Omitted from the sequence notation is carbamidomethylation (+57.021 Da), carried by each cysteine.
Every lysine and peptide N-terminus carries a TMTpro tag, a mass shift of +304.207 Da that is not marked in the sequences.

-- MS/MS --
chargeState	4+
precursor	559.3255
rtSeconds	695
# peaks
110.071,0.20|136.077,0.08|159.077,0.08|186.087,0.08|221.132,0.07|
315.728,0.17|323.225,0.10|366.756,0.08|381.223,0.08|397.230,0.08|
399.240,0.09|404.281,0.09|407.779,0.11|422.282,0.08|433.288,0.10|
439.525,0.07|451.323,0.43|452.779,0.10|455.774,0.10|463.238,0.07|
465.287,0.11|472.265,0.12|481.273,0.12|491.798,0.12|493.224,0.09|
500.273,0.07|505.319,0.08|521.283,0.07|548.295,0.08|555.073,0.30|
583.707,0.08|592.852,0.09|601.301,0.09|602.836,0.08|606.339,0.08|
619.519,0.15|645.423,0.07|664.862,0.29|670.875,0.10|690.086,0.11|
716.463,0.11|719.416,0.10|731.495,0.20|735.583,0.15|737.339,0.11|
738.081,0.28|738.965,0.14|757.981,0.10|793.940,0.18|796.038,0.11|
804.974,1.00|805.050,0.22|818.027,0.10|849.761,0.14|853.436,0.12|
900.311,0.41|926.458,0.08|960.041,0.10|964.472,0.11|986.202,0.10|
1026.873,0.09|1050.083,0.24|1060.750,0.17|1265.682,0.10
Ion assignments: y1 +K at 451.32 | y3 +HM at 719.42 | y5++ +EI at 481.27 | y8++ +SVG at 602.84 | y14+++ at 606.34 | b3 +IVQ at 645.42 | b4 +A at 716.46 | y5-H2O++ at 472.27 | parent-NH3++++ at 555.07 | H immonium at 110.07
Rank 1: IVQALSNSVGEIHMK (0.99)
Modifications: only the fixed ones
Calculated mass: 2233.2750 Da
Error: -0.9 ppm
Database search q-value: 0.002
From protein: Amyloid-beta A4 precursor protein-binding family A member 2 (APBA2, Q99767)
Position in protein: 716-730

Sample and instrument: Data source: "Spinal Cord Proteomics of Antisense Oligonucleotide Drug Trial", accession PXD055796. Taxon: Homo sapiens. Sample details: run type: fraction series; material: spinal cord tissue; extract: high-pH reversed-phase peptide fraction; fraction: 25. Proteins were digested with trypsin. The fragmentation method was HCD, and the measurements were made on Orbitrap Astral.